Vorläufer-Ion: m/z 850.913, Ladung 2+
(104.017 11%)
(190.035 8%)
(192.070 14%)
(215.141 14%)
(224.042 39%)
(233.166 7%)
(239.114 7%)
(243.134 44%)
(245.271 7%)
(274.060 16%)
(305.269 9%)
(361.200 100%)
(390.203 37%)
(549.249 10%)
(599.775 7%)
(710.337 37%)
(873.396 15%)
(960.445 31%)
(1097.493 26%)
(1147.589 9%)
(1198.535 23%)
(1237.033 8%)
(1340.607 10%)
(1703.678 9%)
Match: LEFITHSYPHDWR
Conf.: confident
Intensity explained: 73% | Cleavages seen: 8 of 12 | Protein: Isoleucine--tRNA ligase (ileS, Q45477) | Location: 386-398 | Measured neutral mass: 1699.811 Da
Ion assignments:
| m/z | ion |
|---|---|
| 215.14 | a2 |
| 239.11 | int. TH |
| 243.13 | b2 |
| 361.20 | y2 |
| 390.20 | b3 |
| 549.25 | y8²⁺ |
| 599.78 | y9²⁺ |
| 710.34 | y5 |
| 873.40 | y6 |
| 960.45 | y7 |
| 1097.49 | y8 |
| 1198.54 | y9 |
| 1340.61 | b11 |

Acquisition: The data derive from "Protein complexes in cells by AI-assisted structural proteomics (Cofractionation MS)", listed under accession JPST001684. Organism: Bacillus subtilis subsp. subtilis str. 168. The sample: strain: 168. The sample was digested using trypsin. The peptides were measured on Q Exactive.